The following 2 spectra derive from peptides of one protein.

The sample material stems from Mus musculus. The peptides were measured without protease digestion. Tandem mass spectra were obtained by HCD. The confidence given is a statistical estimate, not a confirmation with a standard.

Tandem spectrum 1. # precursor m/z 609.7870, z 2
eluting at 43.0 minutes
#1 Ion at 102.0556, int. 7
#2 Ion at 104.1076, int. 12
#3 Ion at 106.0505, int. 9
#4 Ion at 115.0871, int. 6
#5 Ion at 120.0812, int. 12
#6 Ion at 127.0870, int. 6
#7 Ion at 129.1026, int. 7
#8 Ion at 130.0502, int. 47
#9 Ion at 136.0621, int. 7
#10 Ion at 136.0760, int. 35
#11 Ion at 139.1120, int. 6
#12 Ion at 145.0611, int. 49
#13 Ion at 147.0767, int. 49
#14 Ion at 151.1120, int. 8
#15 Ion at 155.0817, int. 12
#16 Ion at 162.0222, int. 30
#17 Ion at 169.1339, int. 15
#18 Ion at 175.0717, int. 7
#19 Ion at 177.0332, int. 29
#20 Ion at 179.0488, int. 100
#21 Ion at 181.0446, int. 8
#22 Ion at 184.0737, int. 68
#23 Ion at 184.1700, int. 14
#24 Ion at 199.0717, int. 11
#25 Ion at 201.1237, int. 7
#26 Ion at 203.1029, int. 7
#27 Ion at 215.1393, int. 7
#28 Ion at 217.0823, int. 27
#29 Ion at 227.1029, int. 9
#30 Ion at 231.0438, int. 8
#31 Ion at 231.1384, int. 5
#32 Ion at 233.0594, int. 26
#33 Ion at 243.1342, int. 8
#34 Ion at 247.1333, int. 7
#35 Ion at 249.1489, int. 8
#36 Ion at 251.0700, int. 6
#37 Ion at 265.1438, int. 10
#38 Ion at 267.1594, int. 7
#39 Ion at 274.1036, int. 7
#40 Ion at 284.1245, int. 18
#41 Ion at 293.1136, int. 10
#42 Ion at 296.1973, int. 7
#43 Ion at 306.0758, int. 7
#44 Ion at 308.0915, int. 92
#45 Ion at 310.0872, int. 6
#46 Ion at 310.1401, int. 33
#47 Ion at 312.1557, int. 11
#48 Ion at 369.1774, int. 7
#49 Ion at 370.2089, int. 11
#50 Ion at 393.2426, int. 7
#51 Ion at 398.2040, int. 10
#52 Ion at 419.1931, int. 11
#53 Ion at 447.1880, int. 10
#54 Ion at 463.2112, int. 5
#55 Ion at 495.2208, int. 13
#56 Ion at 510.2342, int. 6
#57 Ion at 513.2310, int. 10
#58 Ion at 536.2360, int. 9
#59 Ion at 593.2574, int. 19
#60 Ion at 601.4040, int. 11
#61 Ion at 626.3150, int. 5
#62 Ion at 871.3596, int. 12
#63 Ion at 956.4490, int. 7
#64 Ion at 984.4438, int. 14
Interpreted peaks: y1 +Q at 147.0767, y2 +Y at 310.1401, y4 +PE at 536.2360, y5 +G at 593.2574, b2 +SG at 145.0611, b5 +GPV at 398.2040, b6 +D at 513.2310, b7 +I at 626.3150, y1-NH3 at 130.0502, y2-NH3 at 293.1136, b3-H2O at 184.0737, b6-H2O at 495.2208, a5 at 370.2089, int(GPE) at 284.1245, int(PVD) at 312.1557, int(GPVD) at 369.1774, int(GPEY) at 447.1880, imm(E) at 102.0556, imm(Y) at 136.0760
Sequences that fit: {"SGGPVDIGPEYQ": 0.99}

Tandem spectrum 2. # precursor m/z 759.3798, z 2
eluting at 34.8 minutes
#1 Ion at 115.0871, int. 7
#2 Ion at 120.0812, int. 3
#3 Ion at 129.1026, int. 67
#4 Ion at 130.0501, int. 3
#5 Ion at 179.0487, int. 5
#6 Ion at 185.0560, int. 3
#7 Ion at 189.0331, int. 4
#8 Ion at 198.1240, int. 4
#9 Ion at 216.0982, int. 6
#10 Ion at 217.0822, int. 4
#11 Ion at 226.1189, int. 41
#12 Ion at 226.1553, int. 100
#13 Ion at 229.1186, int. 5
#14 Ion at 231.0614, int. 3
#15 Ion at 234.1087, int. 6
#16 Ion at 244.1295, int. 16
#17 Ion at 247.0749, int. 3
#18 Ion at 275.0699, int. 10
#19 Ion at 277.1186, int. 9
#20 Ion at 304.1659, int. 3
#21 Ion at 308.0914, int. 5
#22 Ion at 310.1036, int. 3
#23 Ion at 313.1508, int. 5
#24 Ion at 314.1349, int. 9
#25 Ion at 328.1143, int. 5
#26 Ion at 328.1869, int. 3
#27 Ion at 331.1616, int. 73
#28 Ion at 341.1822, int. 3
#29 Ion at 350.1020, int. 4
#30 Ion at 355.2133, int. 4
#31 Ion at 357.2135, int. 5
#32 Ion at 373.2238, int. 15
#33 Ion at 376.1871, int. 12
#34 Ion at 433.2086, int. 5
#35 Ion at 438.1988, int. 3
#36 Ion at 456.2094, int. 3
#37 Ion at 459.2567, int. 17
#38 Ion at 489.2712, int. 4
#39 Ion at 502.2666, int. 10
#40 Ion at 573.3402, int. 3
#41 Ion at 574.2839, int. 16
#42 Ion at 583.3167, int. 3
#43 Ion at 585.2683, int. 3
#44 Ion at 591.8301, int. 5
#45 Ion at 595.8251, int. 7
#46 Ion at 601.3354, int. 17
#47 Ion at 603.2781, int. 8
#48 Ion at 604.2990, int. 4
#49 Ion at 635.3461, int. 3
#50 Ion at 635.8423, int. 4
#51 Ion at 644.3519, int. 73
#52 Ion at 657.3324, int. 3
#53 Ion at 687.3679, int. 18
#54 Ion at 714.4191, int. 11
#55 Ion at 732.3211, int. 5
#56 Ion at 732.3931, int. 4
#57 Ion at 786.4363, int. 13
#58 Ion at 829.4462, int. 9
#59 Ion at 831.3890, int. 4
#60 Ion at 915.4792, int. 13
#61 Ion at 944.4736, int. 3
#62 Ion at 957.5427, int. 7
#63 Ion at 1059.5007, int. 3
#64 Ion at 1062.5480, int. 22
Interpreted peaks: y2 +QS at 234.1087, y3 +P at 331.1616, y4 +K at 459.2567, y5 +D at 574.2839, y6 +I at 687.3679, y7 +V at 786.4363, y8 +E at 915.4792, y9 +F at 1062.5480, y10^2+ +K at 595.8251, y11^2+ +P at 644.3519, b2 +DD at 231.0614, b3 +P at 328.1143, b4 +K at 456.2094, b5 +F at 603.2781, b6 +E at 732.3211, b7 +V at 831.3890, b8 +I at 944.4736, b9 +D at 1059.5007, y2-H2O at 216.0982, y2-NH3 at 217.0822, y3-H2O at 313.1508, y3-NH3 at 314.1349, y11-H2O^2+ at 635.3461, y11-NH3^2+ at 635.8423, b3-H2O at 310.1036, b4-H2O at 438.1988, b5-H2O at 585.2683, int(PQ-CO) at 198.1240, int(PQ) at 226.1189, int(PK) at 226.1553, int(EV) at 229.1186, int(DK) at 244.1295, int(FE) at 277.1186, int(VID) at 328.1869, int(DPK) at 341.1822, int(IDK) at 357.2135, int(PKF) at 373.2238, int(FEV) at 376.1871, int(FEVI) at 489.2712, int(PKFE) at 502.2666, int(PKFEV) at 601.3354, int(PKFEVI) at 714.4191, imm(F) at 120.0812
Sequences that fit: {"DDPKFEVIDKPQS": 0.99}

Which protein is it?
ATP synthase peripheral stalk subunit F6, mitochondrial (Atp5pf, P97450).

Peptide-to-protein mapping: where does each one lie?
SGGPVDIGPEYQ (57-68), DDPKFEVIDKPQS (96-108).

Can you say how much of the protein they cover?
Sequence coverage: 25/108 residues, 23%.